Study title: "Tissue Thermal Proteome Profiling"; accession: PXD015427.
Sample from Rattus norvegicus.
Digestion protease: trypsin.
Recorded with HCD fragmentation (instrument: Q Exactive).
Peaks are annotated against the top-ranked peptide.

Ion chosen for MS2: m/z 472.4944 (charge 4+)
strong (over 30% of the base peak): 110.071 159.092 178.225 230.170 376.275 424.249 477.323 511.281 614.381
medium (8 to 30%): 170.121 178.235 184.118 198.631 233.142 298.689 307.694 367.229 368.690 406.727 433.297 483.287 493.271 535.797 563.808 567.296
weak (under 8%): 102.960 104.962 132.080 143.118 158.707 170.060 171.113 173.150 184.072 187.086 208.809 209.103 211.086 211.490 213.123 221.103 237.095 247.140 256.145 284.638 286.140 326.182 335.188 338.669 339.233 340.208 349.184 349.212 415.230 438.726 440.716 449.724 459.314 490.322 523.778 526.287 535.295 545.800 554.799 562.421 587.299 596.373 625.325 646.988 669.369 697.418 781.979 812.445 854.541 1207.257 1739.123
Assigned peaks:
- y1, 376.275
- y2, 477.323
- y3, 614.381
- y3²⁺, 307.694
- y5²⁺, 438.726
- y7²⁺, 523.778
- y8²⁺, 567.296
- b1, 367.229
- b1²⁺, 184.118
- b2, 424.249
- b3, 511.281
- b3²⁺, 256.145
- b4²⁺, 349.184
- b7²⁺, 449.724
- y2-H2O, 459.314
- y3-H2O, 596.373
- y3-H2O²⁺, 298.689
- y4-CH4SO, 697.418
- y5-CH4SO, 812.445
- y5-CH4SO²⁺, 406.727
- y8-CH4SO²⁺, 535.295
- b3-H2O, 493.271
- b3-H2O²⁺, 247.140
- b5-H2O²⁺, 368.690
- b7-H2O²⁺, 440.716
- a1, 339.233
- a3, 483.287
- int GL-CO, 143.118
- int GL, 171.113
- int GLD, 286.140
- immonium H, 110.071
- immonium W, 159.092
- tag ion, 230.170
Interpretation: [+229.1629]-HGSWGSGLDM[+15.9949]HTK[+229.1629]
Confidence in the match: 99%
Molecular formula: C76[13C]8H129N21[15N]2O24S | Calculated mass: 1885.9511 Da | Precursor error: -1.4 ppm | Stretches of unproven order: D9-M10